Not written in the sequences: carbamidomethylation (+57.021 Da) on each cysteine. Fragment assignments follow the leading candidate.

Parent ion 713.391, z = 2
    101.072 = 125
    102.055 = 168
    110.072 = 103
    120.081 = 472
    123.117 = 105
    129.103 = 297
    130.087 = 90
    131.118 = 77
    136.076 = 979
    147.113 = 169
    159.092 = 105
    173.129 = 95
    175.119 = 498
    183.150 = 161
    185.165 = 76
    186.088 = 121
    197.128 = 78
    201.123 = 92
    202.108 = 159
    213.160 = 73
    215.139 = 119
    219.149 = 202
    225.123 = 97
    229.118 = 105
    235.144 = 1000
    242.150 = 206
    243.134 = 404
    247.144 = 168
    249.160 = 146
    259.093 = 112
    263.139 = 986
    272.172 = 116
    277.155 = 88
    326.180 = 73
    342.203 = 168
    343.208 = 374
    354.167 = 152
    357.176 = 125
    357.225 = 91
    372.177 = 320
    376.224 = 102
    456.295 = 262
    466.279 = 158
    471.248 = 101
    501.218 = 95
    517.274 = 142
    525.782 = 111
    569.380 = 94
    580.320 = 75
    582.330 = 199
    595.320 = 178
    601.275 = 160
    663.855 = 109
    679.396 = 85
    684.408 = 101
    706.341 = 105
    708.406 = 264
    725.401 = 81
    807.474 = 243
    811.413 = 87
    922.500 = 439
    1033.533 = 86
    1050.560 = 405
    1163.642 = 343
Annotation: 235.144: a2; 263.139: b2; 136.076: Y immonium; 175.119: y1; 922.500: y7; 1050.560: y8; 243.134: int. LE; 1163.642: y9; 708.406: y5; 807.474: y6; 242.150: int. LQ; 582.330: y9++; 595.320: y4; 102.055: E immonium; 342.203: int. VLE; 466.279: y3; 249.160: int. YL-CO; 517.274: y8-NH3++; 357.176: int. LQD; 101.072: Q immonium; 215.139: int. LE-CO; 525.782: y8++; 663.855: y10++; 376.224: b3; 225.123: int. LE-H2O; 277.155: int. YL; 1033.533: y8-NH3; 185.165: int. VL-CO; 213.160: int. VL
Peptide: VYLQDVLEYKR (confidence 0.99)
Mods: none
Calculated mass: 1424.7664 Da
Matched intensity: 61%
Protein: 60S ribosomal protein L17 (Esi_0263_0041, D7FU31)
Position in protein: 45-55
Species: Ectocarpus siliculosus
Precursor neutral mass: 1424.767 Da

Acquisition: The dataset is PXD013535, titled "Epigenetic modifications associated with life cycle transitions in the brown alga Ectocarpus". Sample from Ectocarpus siliculosus. Experimental condition: strain: Ec32; material: histones from isolated nuclei; extract: acid-extracted histones, SDS-PAGE gel band, protease digest. The proteins had been digested by trypsin. MS/MS on Q Exactive HF-X, fragmentation by HCD.